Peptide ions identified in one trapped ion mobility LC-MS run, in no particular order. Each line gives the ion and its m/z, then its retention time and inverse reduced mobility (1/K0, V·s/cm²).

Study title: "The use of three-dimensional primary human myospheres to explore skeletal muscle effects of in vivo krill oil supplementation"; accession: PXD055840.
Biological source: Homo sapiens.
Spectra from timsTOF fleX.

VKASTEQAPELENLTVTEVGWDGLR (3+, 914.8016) RT 34.1 min; 1/K0 = 1.002
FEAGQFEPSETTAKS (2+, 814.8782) RT 20.3 min; 1/K0 = 1.002
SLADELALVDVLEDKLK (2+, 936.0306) RT 42.0 min; 1/K0 = 1.207
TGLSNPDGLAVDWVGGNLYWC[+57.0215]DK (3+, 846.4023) RT 40.0 min; 1/K0 = 1.047
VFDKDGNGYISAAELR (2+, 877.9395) RT 23.6 min; 1/K0 = 1.080
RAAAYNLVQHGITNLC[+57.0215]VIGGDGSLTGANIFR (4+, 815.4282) RT 35.3 min; 1/K0 = 1.033
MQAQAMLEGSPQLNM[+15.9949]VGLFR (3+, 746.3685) RT 35.6 min; 1/K0 = 0.889
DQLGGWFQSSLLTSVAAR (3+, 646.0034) RT 41.6 min; 1/K0 = 0.890
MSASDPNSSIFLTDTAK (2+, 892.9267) RT 27.2 min; 1/K0 = 1.078
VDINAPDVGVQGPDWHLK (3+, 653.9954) RT 29.8 min; 1/K0 = 0.859
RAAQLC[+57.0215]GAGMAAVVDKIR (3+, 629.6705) RT 24.8 min; 1/K0 = 0.902
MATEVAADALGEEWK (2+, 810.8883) RT 30.5 min; 1/K0 = 1.018
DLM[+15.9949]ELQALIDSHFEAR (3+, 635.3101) RT 40.7 min; 1/K0 = 0.899
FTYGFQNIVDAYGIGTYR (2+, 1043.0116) RT 39.6 min; 1/K0 = 1.174
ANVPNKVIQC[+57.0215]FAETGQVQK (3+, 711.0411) RT 26.1 min; 1/K0 = 0.931
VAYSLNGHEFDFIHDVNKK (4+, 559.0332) RT 27.9 min; 1/K0 = 0.858
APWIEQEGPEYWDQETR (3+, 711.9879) RT 32.2 min; 1/K0 = 0.874
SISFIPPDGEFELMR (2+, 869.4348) RT 38.5 min; 1/K0 = 1.058
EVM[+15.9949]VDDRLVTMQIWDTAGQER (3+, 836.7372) RT 34.2 min; 1/K0 = 1.008
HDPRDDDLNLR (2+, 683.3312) RT 11.7 min; 1/K0 = 0.927
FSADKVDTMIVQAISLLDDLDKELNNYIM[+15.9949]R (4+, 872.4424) RT 42.2 min; 1/K0 = 1.043
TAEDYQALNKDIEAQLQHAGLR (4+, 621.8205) RT 33.1 min; 1/K0 = 0.885
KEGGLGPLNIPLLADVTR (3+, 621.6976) RT 38.9 min; 1/K0 = 0.890
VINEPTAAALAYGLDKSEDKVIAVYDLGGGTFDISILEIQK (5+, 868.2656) RT 41.9 min; 1/K0 = 1.099
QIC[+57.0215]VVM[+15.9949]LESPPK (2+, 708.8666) RT 25.4 min; 1/K0 = 0.953